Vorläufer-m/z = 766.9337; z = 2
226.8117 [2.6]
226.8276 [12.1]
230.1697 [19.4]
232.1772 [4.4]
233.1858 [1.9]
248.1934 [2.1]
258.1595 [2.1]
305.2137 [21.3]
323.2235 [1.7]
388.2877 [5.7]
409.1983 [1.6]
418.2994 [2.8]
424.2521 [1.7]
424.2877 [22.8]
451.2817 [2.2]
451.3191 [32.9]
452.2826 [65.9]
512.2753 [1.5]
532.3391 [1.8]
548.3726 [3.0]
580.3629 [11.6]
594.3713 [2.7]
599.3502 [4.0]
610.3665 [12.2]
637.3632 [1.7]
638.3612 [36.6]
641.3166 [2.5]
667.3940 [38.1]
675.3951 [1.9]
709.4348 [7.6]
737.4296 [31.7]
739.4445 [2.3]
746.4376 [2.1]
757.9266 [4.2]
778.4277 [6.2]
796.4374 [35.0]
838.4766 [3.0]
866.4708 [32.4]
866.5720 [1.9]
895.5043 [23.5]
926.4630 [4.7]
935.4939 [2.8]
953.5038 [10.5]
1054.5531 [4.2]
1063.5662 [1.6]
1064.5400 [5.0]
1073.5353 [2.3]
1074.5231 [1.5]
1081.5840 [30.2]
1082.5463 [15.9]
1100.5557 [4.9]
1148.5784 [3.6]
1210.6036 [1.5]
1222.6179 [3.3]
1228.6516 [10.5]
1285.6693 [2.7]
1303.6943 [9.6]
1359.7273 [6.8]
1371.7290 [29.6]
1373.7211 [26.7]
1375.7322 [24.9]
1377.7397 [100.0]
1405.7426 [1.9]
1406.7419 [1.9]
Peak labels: 451.3191: y1 | 580.3629: y2 | 667.3940: y3 | 796.4374: y4 | 895.5043: y5 | 1081.5840: y6 | 452.2826: b1 | 638.3612: b2 | 737.4296: b3 | 866.4708: b4 | 953.5038: b5 | 1082.5463: b6 | 778.4277: y4-H2O | 1063.5662: y6-H2O | 935.4939: b5-H2O | 1064.5400: b6-H2O | 424.2877: a1 | 610.3665: a2 | 709.4348: a3 | 838.4766: a4 | 1054.5531: a6 | 757.9266: precursor-H2O++ | 305.2137: intact tag
Peptide call: [TMTpro]-FWVESEK[TMTpro] (0.99)
PTMs: a TMTpro tag on the N-terminus and a TMTpro tag on K7; Elemental formula: C60[13C]14H111N11[15N]4O19; Monoisotopic mass: 1531.8532 Da; Precursor mass error: -0.2 ppm

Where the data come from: The proteins had been digested by trypsin. MS instrument: Orbitrap Fusion Lumos.